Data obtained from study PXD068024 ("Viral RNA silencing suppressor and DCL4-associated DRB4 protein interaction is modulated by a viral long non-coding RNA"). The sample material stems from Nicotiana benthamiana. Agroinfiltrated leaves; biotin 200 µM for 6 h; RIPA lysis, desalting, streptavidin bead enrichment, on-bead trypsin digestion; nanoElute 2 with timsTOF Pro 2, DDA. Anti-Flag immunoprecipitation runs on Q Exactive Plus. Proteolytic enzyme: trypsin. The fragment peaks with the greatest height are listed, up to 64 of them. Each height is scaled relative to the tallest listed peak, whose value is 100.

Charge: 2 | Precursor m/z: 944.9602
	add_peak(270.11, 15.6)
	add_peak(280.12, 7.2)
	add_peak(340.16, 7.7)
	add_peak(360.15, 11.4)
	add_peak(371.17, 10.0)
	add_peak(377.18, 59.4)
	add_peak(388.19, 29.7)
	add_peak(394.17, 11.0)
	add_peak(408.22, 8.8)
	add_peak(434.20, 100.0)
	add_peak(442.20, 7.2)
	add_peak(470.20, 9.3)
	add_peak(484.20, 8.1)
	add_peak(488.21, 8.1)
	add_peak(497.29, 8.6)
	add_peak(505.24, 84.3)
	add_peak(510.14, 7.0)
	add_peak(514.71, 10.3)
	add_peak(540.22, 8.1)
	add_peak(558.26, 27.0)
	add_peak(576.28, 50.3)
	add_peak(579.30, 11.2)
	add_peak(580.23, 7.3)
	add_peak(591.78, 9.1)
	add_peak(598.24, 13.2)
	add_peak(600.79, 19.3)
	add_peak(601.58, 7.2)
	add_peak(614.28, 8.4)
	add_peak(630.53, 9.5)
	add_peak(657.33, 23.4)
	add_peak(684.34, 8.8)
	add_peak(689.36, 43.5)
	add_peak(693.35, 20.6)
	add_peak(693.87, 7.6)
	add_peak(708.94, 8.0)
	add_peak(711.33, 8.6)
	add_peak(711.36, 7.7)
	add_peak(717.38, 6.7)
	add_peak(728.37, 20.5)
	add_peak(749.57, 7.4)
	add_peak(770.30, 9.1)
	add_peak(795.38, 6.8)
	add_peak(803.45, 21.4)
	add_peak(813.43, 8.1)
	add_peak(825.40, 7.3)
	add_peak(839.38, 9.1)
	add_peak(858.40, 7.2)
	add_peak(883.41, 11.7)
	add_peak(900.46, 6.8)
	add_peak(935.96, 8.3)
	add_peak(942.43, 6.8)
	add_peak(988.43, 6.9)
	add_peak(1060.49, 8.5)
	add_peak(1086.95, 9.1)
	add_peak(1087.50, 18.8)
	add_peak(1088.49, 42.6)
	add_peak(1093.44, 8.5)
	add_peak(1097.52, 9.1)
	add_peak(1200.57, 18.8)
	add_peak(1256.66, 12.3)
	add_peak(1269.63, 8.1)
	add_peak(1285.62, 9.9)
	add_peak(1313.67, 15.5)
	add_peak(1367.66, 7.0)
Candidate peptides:
  IGTDNNLTEEILAAGPNF, probable
Modifications: none
Theoretical neutral mass: 1887.9214 Da
Bonds covered: 7 of 17
Order not shown by the fragments: I1-E10, N17-F18
Labelled peaks:
	add_peak(270.11, 15.6) = none
	add_peak(280.12, 7.2) = y2
	add_peak(340.16, 7.7) = internal AGPN
	add_peak(360.15, 11.4) = none
	add_peak(371.17, 10.0) = none
	add_peak(377.18, 59.4) = y3
	add_peak(388.19, 29.7) = none
	add_peak(394.17, 11.0) = none
	add_peak(408.22, 8.8) = none
	add_peak(434.20, 100.0) = y4
	add_peak(442.20, 7.2) = none
	add_peak(470.20, 9.3) = none
	add_peak(484.20, 8.1) = b5-NH3
	add_peak(488.21, 8.1) = y5-NH3
	add_peak(497.29, 8.6) = none
	add_peak(505.24, 84.3) = y5
	add_peak(510.14, 7.0) = none
	add_peak(514.71, 10.3) = none
	add_peak(540.22, 8.1) = none
	add_peak(558.26, 27.0) = none
	add_peak(576.28, 50.3) = y6
	add_peak(579.30, 11.2) = none
	add_peak(580.23, 7.3) = none
	add_peak(591.78, 9.1) = none
	add_peak(598.24, 13.2) = b6-NH3
	add_peak(600.79, 19.3) = none
	add_peak(601.58, 7.2) = none
	add_peak(614.28, 8.4) = none
	add_peak(630.53, 9.5) = none
	add_peak(657.33, 23.4) = none
	add_peak(684.34, 8.8) = none
	add_peak(689.36, 43.5) = y7
	add_peak(693.35, 20.6) = none
	add_peak(693.87, 7.6) = none
	add_peak(708.94, 8.0) = none
	add_peak(711.33, 8.6) = b7-NH3
	add_peak(711.36, 7.7) = none
	add_peak(717.38, 6.7) = none
	add_peak(728.37, 20.5) = none
	add_peak(749.57, 7.4) = none
	add_peak(770.30, 9.1) = none
	add_peak(795.38, 6.8) = none
	add_peak(803.45, 21.4) = none
	add_peak(813.43, 8.1) = none
	add_peak(825.40, 7.3) = none
	add_peak(839.38, 9.1) = none
	add_peak(858.40, 7.2) = none
	add_peak(883.41, 11.7) = none
	add_peak(900.46, 6.8) = none
	add_peak(935.96, 8.3) = p-H2O++
	add_peak(942.43, 6.8) = none
	add_peak(988.43, 6.9) = none
	add_peak(1060.49, 8.5) = none
	add_peak(1086.95, 9.1) = none
	add_peak(1087.50, 18.8) = b10
	add_peak(1088.49, 42.6) = none
	add_peak(1093.44, 8.5) = none
	add_peak(1097.52, 9.1) = none
	add_peak(1200.57, 18.8) = b11
	add_peak(1256.66, 12.3) = y12-H2O
	add_peak(1269.63, 8.1) = none
	add_peak(1285.62, 9.9) = none
	add_peak(1313.67, 15.5) = b12
	add_peak(1367.66, 7.0) = b13-NH3